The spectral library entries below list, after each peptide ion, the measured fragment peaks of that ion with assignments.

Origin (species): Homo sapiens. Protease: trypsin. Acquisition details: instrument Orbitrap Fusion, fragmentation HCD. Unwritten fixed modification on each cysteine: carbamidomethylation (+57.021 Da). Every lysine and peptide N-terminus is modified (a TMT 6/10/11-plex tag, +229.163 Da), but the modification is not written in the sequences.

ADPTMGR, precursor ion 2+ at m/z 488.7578
104.053 ... 3 [Imm-M]
112.087 ... 3 [Imm-R-NH3]
116.071 ... 1
158.092 ... 6 [y1-NH3]
172.108 ... 1
173.460 ... 2
175.119 ... 12 [y1]
215.114 ... 6 [y2-NH3]
230.170 ... 9 [tag ion]
232.140 ... 1 [y2]
273.212 ... 2 [a1]
284.668 ... 2
301.207 ... 6 [b1]
344.249 ... 5
346.154 ... 4 [y3-NH3]
363.181 ... 1 [y3]
415.231 ... 3
416.234 ... 79 [b2]
457.270 ... 2
466.741 ... 2
479.751 ... 2 [precursor-H2O++]
501.249 ... 1
513.286 ... 2 [b3]
517.254 ... 3
543.271 ... 4 [y5-H2O]
544.254 ... 3 [y5-NH3]
561.281 ... 100 [y5]
570.307 ... 2
586.340 ... 2 [a4]
596.324 ... 4 [b4-H2O]
614.335 ... 12 [b4]
676.308 ... 3 [y6]
689.368 ... 2
717.381 ... 4 [a5]
745.376 ... 7 [b5]
747.340 ... 2
802.397 ... 4 [b6]
818.380 ... 7
819.378 ... 11
821.387 ... 10
Confidence: almost certain

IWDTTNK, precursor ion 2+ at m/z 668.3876
110.071 ... 6
159.092 ... 4 [Imm-W]
173.150 ... 5
173.460 ... 12
175.156 ... 3
176.160 ... 4
188.160 ... 4
198.076 ... 3
229.166 ... 3
230.170 ... 100 [tag ion]
248.181 ... 15
315.259 ... 35 [a1]
330.270 ... 3
343.254 ... 55 [b1]
376.275 ... 22 [y1]
490.318 ... 14 [y2]
501.339 ... 4 [a2]
529.334 ... 13 [b2]
591.367 ... 15 [y3]
644.361 ... 64 [b3]
645.874 ... 3
659.382 ... 16 [precursor-H2O++]
659.881 ... 17 [precursor-NH3++]
692.414 ... 64 [y4]
745.410 ... 9 [b4]
807.442 ... 30 [y5]
846.456 ... 9 [b5]
960.500 ... 6 [b6]
961.492 ... 7
976.496 ... 5 [y6-NH3]
978.512 ... 11
992.516 ... 3
993.521 ... 73 [y6]
1106.606 ... 18
1160.621 ... 6
1161.624 ... 7
1163.629 ... 8
1177.642 ... 32
1178.642 ... 60
1180.651 ... 56
Confidence: almost certain

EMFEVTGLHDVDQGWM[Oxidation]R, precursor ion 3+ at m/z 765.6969
110.071 ... 85 [Imm-H]
173.457 ... 32
175.119 ... 20 [y1]
230.170 ... 24 [tag ion]
248.181 ... 13
253.093 ... 25 [internal-HD]
359.212 ... 18 [b1]
376.275 ... 12
467.187 ... 11 [internal-HDVD]
474.738 ... 15
490.253 ... 21 [b2]
503.249 ... 10
548.252 ... 48 [y9-CH4SO++]
580.251 ... 26 [y9++]
623.327 ... 12
629.316 ... 44 [y5-CH4SO]
637.325 ... 46 [b3]
693.315 ... 29 [y5]
694.840 ... 57 [b10++]
738.365 ... 19
744.363 ... 95 [precursor-CH4SO+++]
801.889 ... 32 [b12++]
808.342 ... 22 [y6]
843.410 ... 45 [y7-CH4SO]
865.433 ... 54 [b5]
894.429 ... 11 [b14++]
894.933 ... 14 [b14++ M+1]
907.409 ... 21 [y7]
958.438 ... 100 [y8-CH4SO]
966.479 ... 28 [b6]
973.468 ... 12
1005.495 ... 20 [b7-H2O]
1022.432 ... 41 [y8]
1023.510 ... 97 [b7]
1095.498 ... 52 [y9-CH4SO]
1108.593 ... 23 [a8]
1136.587 ... 76 [b8]
1159.496 ... 19 [y9]
1265.601 ... 13 [y11-CH4SO]
1366.653 ... 12 [y12-CH4SO]
Confidence: almost certain

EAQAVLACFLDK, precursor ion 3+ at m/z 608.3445
120.081 ... 37 [Imm-F]
133.043 ... 15 [Imm-C(cam)]
136.076 ... 8
173.457 ... 32
230.170 ... 24 [tag ion]
232.075 ... 7 [internal-AC]
233.165 ... 5
254.149 ... 9
279.658 ... 5
280.112 ... 12 [internal-CF-CO]
308.107 ... 5 [internal-CF]
315.176 ... 14
350.713 ... 5
364.710 ... 25
376.276 ... 64 [y1]
421.253 ... 14
456.772 ... 8
473.329 ... 7
489.359 ... 7
491.303 ... 71 [y2]
504.335 ... 6
558.309 ... 26 [b3]
562.340 ... 9
590.366 ... 5
598.813 ... 6
604.387 ... 69 [y3]
629.346 ... 83 [b4]
646.363 ... 5
700.420 ... 7 [a5]
701.439 ... 7
728.415 ... 100 [b5]
751.456 ... 41 [y4]
841.499 ... 33 [b6]
893.485 ... 5
911.487 ... 30 [y5]
912.546 ... 27
981.559 ... 18
982.529 ... 17 [y6]
1072.565 ... 9 [b8]
1095.607 ... 5 [y7]
Confidence: almost certain